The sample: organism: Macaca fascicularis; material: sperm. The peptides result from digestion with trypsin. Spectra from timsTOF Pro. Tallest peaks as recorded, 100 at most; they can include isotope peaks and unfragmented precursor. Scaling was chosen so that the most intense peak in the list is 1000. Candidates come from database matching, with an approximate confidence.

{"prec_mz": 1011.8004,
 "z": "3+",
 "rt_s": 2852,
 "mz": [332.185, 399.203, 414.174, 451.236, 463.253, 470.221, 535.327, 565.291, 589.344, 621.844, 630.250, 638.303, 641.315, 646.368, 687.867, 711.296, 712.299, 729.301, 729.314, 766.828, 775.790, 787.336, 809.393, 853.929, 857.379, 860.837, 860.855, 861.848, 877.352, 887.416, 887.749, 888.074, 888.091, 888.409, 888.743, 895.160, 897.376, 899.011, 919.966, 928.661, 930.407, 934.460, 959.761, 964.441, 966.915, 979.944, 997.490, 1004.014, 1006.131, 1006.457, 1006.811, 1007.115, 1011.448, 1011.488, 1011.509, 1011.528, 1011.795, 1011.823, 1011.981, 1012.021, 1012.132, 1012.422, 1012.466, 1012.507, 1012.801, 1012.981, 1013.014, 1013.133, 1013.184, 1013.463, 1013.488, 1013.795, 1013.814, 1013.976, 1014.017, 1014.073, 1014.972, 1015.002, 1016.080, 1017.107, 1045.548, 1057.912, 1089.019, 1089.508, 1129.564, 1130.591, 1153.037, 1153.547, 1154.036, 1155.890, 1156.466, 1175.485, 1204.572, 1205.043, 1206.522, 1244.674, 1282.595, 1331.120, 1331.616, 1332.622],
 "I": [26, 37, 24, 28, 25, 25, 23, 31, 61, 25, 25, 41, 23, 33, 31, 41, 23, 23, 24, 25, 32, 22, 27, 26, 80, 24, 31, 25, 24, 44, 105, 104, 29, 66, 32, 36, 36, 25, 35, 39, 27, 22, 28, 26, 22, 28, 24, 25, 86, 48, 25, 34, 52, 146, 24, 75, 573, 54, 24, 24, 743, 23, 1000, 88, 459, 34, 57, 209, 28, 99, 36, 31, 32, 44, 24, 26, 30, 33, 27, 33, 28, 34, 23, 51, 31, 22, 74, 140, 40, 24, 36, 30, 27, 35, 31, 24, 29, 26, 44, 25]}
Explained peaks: 589.344 y5, 646.368 y6, 1129.564 y11, 565.291 y11^2, 621.844 y12^2, 1089.019 y22^2, 1153.037 y24^2, 1282.595 y26^2, 1331.120 y27^2, 470.221 b5, 630.250 b6, 729.314 b7, 857.379 b9, 711.296 b7-18, 1006.131 precursor-17^3, 1011.795 precursor^3, 414.174 int(PC[+57.0215]VG), 712.299 b7-18 13C, 1006.457 precursor-17^3 13C, 1153.547 y24^2 13C, 1331.616 y27^2 13C
Sequence: VGDTPC[+57.0215]VGAGGYADN[+0.9840]DIGAISTTGHGESILK
Posterior probability: 75%
Neutral mass: 3032.379 Da